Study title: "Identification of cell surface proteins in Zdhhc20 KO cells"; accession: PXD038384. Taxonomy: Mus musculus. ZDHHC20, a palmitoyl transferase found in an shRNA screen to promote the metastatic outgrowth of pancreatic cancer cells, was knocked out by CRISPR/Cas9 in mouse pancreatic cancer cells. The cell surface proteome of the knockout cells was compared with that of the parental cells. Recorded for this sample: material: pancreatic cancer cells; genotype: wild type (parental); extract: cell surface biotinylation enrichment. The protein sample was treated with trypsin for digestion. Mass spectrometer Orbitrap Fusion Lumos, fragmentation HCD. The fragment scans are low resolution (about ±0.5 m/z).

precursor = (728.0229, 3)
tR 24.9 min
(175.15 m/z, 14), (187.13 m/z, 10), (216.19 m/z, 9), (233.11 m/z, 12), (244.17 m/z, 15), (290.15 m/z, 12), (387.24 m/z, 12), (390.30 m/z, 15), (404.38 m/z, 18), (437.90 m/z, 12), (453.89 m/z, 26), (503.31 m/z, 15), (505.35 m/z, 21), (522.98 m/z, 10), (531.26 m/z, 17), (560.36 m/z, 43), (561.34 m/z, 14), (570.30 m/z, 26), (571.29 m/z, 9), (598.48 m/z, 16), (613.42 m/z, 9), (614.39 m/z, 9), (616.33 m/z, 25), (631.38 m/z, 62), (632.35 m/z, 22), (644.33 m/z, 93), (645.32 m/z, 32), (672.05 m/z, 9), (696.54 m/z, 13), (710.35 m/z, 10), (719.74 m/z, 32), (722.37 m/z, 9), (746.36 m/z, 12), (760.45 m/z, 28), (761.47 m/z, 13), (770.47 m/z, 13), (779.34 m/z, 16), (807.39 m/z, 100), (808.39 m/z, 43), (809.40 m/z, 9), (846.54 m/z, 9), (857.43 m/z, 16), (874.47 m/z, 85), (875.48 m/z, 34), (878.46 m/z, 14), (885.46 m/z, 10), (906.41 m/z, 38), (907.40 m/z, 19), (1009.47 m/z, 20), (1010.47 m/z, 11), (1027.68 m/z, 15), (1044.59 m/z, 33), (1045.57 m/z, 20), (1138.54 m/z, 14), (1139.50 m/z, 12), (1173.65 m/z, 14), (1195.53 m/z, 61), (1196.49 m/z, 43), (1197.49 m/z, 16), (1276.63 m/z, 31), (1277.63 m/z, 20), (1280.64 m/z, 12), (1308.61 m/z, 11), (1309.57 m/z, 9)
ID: RDDSGIYVCEGINEAGISRK (0.99)
Theoretical neutral mass: 2181.0484 Da; Cleavages seen: 14 of 19; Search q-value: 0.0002; From protein: Vascular cell adhesion protein 1 (Vcam1, P29533); Taxon: Mus musculus; Neutral mass: 2181.047 Da; Residues whose order the peaks leave open: R1-D3, S4-G5, S18-K20
Explained peaks:
(175.15 m/z, 14) ?, (187.13 m/z, 10) ?, (216.19 m/z, 9) ?, (233.11 m/z, 12) ?, (244.17 m/z, 15) a2, (290.15 m/z, 12) ?, (387.24 m/z, 12) b3, (390.30 m/z, 15) y3, (404.38 m/z, 18) b7^2, (437.90 m/z, 12) y8^2, (453.89 m/z, 26) b8^2, (503.31 m/z, 15) y4, (505.35 m/z, 21) b9^2, (522.98 m/z, 10) y10^2, (531.26 m/z, 17) b5, (560.36 m/z, 43) y5, (561.34 m/z, 14) y5 13C, (570.30 m/z, 26) ?, (571.29 m/z, 9) ?, (598.48 m/z, 16) b11^2, (613.42 m/z, 9) y6-H2O, (614.39 m/z, 9) ?, (616.33 m/z, 25) a6, (631.38 m/z, 62) y6, (632.35 m/z, 22) y6 13C, (644.33 m/z, 93) b6, (645.32 m/z, 32) b6 13C, (672.05 m/z, 9) ?, (696.54 m/z, 13) ?, (710.35 m/z, 10) ?, (719.74 m/z, 32) ?, (722.37 m/z, 9) parent-H2O^3, (746.36 m/z, 12) ?, (760.45 m/z, 28) y7, (761.47 m/z, 13) y7 13C, (770.47 m/z, 13) ?, (779.34 m/z, 16) a7, (807.39 m/z, 100) b7, (808.39 m/z, 43) b7 13C, (809.40 m/z, 9) ?, (846.54 m/z, 9) ?, (857.43 m/z, 16) y8-NH3, (874.47 m/z, 85) y8, (875.48 m/z, 34) y8 13C, (878.46 m/z, 14) a8, (885.46 m/z, 10) ?, (906.41 m/z, 38) b8, (907.40 m/z, 19) b8 13C, (1009.47 m/z, 20) b9, (1010.47 m/z, 11) b9 13C, (1027.68 m/z, 15) ?, (1044.59 m/z, 33) y10, (1045.57 m/z, 20) y10 13C, (1138.54 m/z, 14) b10, (1139.50 m/z, 12) b10 13C, (1173.65 m/z, 14) y11, (1195.53 m/z, 61) b11, (1196.49 m/z, 43) b11 13C, (1197.49 m/z, 16) ?, (1276.63 m/z, 31) y12, (1277.63 m/z, 20) y12 13C, (1280.64 m/z, 12) ?, (1308.61 m/z, 11) b12, (1309.57 m/z, 9) b12 13C